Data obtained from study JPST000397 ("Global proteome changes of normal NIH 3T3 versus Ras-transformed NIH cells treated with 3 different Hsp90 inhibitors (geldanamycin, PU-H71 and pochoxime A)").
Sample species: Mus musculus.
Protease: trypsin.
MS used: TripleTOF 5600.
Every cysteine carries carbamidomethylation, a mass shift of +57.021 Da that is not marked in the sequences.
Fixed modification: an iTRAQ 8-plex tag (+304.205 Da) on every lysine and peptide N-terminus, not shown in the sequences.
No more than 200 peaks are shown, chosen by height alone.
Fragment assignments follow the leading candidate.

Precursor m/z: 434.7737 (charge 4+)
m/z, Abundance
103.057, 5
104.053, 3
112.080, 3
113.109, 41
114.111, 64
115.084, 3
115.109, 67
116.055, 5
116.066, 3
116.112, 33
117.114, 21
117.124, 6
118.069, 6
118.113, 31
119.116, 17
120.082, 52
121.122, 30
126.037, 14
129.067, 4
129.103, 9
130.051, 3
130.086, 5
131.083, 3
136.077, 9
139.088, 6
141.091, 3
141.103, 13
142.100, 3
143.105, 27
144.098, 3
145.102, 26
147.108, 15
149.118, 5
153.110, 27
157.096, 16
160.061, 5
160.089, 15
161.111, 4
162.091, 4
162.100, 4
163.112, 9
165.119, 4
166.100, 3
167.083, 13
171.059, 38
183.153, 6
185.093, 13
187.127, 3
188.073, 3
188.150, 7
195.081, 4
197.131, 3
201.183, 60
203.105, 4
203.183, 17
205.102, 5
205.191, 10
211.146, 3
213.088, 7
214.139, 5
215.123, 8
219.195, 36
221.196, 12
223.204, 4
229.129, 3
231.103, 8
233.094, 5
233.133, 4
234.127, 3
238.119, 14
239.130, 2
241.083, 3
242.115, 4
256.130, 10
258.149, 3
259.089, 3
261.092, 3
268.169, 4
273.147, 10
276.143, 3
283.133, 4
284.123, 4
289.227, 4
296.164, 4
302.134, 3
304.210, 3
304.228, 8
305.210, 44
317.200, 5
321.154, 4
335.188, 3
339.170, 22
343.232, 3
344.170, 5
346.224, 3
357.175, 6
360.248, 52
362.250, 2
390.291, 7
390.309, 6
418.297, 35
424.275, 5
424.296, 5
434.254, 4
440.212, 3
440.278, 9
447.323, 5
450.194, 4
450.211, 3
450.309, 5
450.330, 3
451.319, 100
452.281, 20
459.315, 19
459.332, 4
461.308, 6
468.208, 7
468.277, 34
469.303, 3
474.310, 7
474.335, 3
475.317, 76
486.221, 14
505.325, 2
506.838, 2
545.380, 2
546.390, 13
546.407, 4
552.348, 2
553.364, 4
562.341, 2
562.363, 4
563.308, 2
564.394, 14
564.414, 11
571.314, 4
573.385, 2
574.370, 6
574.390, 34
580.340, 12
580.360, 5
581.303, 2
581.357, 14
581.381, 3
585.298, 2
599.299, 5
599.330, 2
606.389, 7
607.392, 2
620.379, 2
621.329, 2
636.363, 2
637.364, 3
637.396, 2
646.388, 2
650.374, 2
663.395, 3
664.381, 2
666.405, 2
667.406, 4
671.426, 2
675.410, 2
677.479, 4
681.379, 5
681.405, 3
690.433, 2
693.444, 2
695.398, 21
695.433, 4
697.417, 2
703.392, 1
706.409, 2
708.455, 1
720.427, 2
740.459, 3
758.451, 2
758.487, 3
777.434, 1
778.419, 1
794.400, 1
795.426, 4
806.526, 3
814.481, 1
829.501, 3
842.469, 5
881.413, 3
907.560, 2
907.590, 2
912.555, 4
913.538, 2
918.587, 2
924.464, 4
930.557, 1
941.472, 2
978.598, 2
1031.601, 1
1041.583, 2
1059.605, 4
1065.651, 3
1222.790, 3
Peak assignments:
y1 +K: 451.319
y2 +I: 564.394
y3 +I: 677.479
y4 +E: 806.526
y5 +T: 907.590
y6 +A: 978.598
y7 +S: 1065.651
b1 +I: 418.297
b2 +G: 475.317
b3 +V: 574.390
b5 +PS: 758.487
b6 +A: 829.501
b7 +T: 930.557
b8 +E: 1059.605
b5-18: 740.459
b7-18: 912.555
b8-18: 1041.583
a1: 390.309
a2: 447.323
a3: 546.390
a8: 1031.601
int. PSA-18: 238.119
int. PSA: 256.130
int. ATE-18: 284.123
int. ATE: 302.134
int. PSAT: 357.175
int. PSATE: 486.221
cleaved tag: 305.210
reporter: 113.109
reporter: 114.111
reporter: 115.109
reporter: 116.112
reporter: 117.114
reporter: 118.113
reporter: 119.116
reporter: 121.122
Hits:
#1 IGVPSATEIIK | secure
Mods: only the fixed ones
Molecular formula: C65[13C]14H138N18[15N]2O22
Mass error: -2.8 ppm
Matched intensity: 39%
Bonds covered: 10 of 10
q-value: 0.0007
Source protein: Nucleolar RNA helicase 2 (Ddx21, Q9JIK5)
Residues: 635-645
Precursor neutral mass: 1735.066 Da
Order not fixed by the main ion series: none